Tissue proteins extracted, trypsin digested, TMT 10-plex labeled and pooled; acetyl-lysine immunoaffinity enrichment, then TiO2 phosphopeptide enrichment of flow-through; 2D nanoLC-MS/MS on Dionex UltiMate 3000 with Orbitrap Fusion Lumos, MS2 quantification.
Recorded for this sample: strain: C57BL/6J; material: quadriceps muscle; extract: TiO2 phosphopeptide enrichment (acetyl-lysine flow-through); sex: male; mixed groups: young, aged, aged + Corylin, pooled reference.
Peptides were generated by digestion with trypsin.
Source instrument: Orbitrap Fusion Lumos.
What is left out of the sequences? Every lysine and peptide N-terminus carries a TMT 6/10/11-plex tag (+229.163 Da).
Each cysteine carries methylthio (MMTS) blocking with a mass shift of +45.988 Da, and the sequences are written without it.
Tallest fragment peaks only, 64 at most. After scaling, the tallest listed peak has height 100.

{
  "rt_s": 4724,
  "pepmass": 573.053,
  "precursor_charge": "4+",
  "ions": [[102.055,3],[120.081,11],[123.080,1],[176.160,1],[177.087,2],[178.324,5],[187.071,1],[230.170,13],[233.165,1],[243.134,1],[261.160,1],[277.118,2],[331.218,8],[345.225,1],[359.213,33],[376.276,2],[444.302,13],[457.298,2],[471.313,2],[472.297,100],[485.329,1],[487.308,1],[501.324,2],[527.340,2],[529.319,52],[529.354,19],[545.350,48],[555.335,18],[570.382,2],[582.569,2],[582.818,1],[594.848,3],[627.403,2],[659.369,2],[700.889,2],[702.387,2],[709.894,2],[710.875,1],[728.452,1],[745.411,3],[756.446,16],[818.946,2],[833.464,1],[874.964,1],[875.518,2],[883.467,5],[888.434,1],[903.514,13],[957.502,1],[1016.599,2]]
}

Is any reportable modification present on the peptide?
Nope.

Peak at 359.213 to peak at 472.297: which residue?
The match is leucine or isoleucine (L/I): gap 113.084, residue mass 113.084.

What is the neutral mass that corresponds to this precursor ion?
Neutral mass = 4 × (m/z − 1.00728) = 2288.183 Da.

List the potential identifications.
{"ELTEEKETAFEFLSSA": "high, 99%"}

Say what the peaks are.
472.297,b2+
545.350,a3+
359.213,b1+
555.335,b3-H2O+
230.170,intact tag
444.302,a2+
120.081,F immonium
331.218,a1+
883.467,b11++
594.848,b6++
745.411,b9++
102.055,E immonium
659.369,b7++
177.087,y2+
709.894,b8++
818.946,b10++
700.889,b8-H2O++
702.387,b4+
277.118,internal FE
233.165,internal FL-CO
487.308,internal EK
261.160,internal FL